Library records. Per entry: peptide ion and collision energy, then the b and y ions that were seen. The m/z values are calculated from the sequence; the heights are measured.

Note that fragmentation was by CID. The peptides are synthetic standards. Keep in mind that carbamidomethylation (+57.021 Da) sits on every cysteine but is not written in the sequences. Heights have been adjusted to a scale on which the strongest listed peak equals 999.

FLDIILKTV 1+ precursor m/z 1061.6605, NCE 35
347.23 29 y3
376.19 101 b3
460.31 56 y4
489.27 193 b4
573.40 32 y5
602.35 565 b5
686.48 51 y6
715.44 410 b6
801.51 41 y7
843.53 116 b7
944.58 999 b8

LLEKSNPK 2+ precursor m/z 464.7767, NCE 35
147.11 41 y1
223.12 9 y4²⁺
227.18 211 b2
244.17 120 y2
286.18 6 b5²⁺
287.17 15 y5²⁺
343.20 36 b6²⁺
351.69 122 y6²⁺
356.22 36 b3
358.21 44 y3
391.72 33 b7²⁺
408.23 397 y7²⁺
445.24 384 y4
484.31 37 b4
571.34 32 b5
573.34 329 y5
685.39 176 b6
702.38 999 y6
782.44 178 b7
815.46 91 y7

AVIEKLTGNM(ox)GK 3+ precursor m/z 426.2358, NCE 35
147.11 1 y1
171.11 119 b2
204.13 1 y2
233.11 2 y4²⁺
284.20 11 b3
312.14 6 y6²⁺
327.71 3 b6²⁺
368.69 4 y7²⁺
378.24 5 b7²⁺
406.75 3 b8²⁺
413.24 5 b4
432.73 7 y8²⁺
463.77 1 b9²⁺
465.21 2 y4
497.26 100 y9²⁺
522.23 15 y5
537.29 1 b10²⁺
541.33 2 b5
553.80 999 y10²⁺
565.80 1 b11²⁺
603.33 16 y11²⁺
623.28 6 y6
654.42 3 b6
736.37 2 y7
755.47 1 b7
812.49 1 b8
864.46 1 y8

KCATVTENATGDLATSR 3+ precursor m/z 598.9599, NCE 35
175.12 54 y1
182.10 6 y3²⁺
217.62 14 y4²⁺
231.11 136 b4²⁺
262.15 176 y2
274.16 36 y5²⁺
280.65 20 b5²⁺
289.13 38 b2
331.17 65 b6²⁺
360.17 47 b3
360.19 47 y7²⁺
363.20 695 y3
395.69 95 b7²⁺
410.71 372 y8²⁺
434.24 839 y4
446.23 111 y9²⁺
452.71 149 b8²⁺
461.22 126 b4
488.23 780 b9²⁺
503.25 236 y10²⁺
538.76 898 b10²⁺
547.32 398 y5
560.29 267 b5
567.27 521 b11²⁺
567.77 521 y11²⁺
618.30 89 y12²⁺
624.78 330 b12²⁺
661.33 246 b6
662.35 337 y6
667.83 116 y13²⁺
681.32 729 b13²⁺
716.84 382 b14²⁺
718.35 94 y14²⁺
719.37 999 y7
767.36 351 b15²⁺
790.38 231 b7
810.88 215 b16²⁺
820.42 706 y8
833.89 78 y16²⁺
891.45 53 y9
904.42 153 b8
975.46 153 b9
1005.50 77 y10
1076.50 4 b10
1134.54 7 y11

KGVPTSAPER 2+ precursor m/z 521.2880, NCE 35
175.12 29 y1
186.12 12 b2
242.15 1 b5²⁺
280.15 1 y5²⁺
285.19 153 b3
304.16 1 y2
330.67 1 y6²⁺
369.71 1 b8²⁺
379.20 82 y7²⁺
382.24 7 b4
401.21 44 y3
428.73 32 y8²⁺
434.23 1 b9²⁺
457.24 1 y9²⁺
472.25 27 y4
483.29 9 b5
559.28 48 y5
570.32 10 b6
641.36 33 b7
660.33 54 y6
738.41 2 b8
757.38 999 y7
856.45 36 y8
867.46 64 b9
913.47 230 y9

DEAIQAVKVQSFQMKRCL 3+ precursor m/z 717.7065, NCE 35
245.08 210 b2
292.13 21 y2
316.11 235 b3
354.19 13 y5²⁺
418.22 12 y6²⁺
428.23 18 b8²⁺
429.20 57 b4
448.23 67 y3
477.77 7 b9²⁺
491.75 35 y7²⁺
535.27 40 y8²⁺
557.26 23 b5
576.33 64 y4
585.31 22 b11²⁺
599.30 110 y9²⁺
628.29 51 b6
648.83 95 y10²⁺
707.37 93 y5
727.36 32 b7
762.41 314 y12²⁺
788.40 41 b14²⁺
797.93 643 y13²⁺
835.43 70 y6
852.44 7 b15²⁺
861.96 999 y14²⁺
918.50 370 y15²⁺
930.49 55 b16²⁺
954.02 337 y16²⁺
954.53 337 b9
982.50 38 y7
1010.51 16 b17²⁺
1018.54 11 y17²⁺
1069.53 49 y8
1082.58 13 b10
1169.62 6 b11
1197.59 35 y9
1296.66 21 y10
1316.68 4 b12
1424.75 7 y11
1444.74 2 b13
1575.78 2 b14
1594.86 1 y13

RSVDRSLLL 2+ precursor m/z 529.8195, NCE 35
244.14 28 b2
245.19 96 y2
301.21 3 y5²⁺
307.67 204 b5²⁺
343.21 66 b3
351.19 116 b6²⁺
358.27 5 y3
407.73 340 b7²⁺
408.25 340 y7²⁺
445.30 4 y4
451.77 11 y8²⁺
458.24 967 b4
464.27 586 b8²⁺
601.40 999 y5
614.34 21 b5
701.37 8 b6
716.43 51 y6
814.45 35 b7
815.50 107 y7
902.53 235 y8
927.54 12 b8

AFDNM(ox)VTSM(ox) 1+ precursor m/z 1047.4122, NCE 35
334.14 19 b3
354.13 45 y3
448.18 98 b4
453.20 127 y4
595.22 555 b5
600.24 194 y5
694.29 999 b6
714.28 565 y6
795.33 894 b7
829.31 530 y7
882.37 976 b8
976.38 71 y8